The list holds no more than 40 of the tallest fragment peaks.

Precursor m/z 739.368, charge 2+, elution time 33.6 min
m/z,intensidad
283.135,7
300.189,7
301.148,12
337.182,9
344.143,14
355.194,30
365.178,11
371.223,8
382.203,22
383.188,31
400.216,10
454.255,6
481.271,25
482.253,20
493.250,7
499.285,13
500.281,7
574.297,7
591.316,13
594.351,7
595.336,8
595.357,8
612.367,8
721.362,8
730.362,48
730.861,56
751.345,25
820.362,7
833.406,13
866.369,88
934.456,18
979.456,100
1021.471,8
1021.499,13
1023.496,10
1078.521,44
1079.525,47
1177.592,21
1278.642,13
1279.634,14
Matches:
- QATVVLN[Deamidated]C[Carbamidomethyl]VGPYR: 99%
PTMs: deamidation on N7 and carbamidomethylation on C8; Monoisotopic mass: 1476.7395 Da; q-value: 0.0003
Fragment annotation: b3-H2O 283.14, TVV internal 300.19, b3 301.15, ATVV internal 371.22, b4-H2O 382.20, b4-NH3 383.19, b4 400.22, b5-H2O 481.27, b5-NH3 482.25, b5 499.29, y5-NH3 574.30, y5 591.32, b6-H2O 594.35, b6-NH3 595.34, b6 612.37, prec-H2O^2 730.36, prec-NH3^2 730.86, y6 751.35, y7 866.37, y8 979.46, y9 1078.52, y9+i 1079.53, y10 1177.59, y11 1278.64

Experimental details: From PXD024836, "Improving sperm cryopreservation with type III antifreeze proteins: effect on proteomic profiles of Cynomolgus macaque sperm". Conditions of this sample: organism: Macaca fascicularis; material: sperm. The digesting enzyme was trypsin. Spectrometer: timsTOF Pro.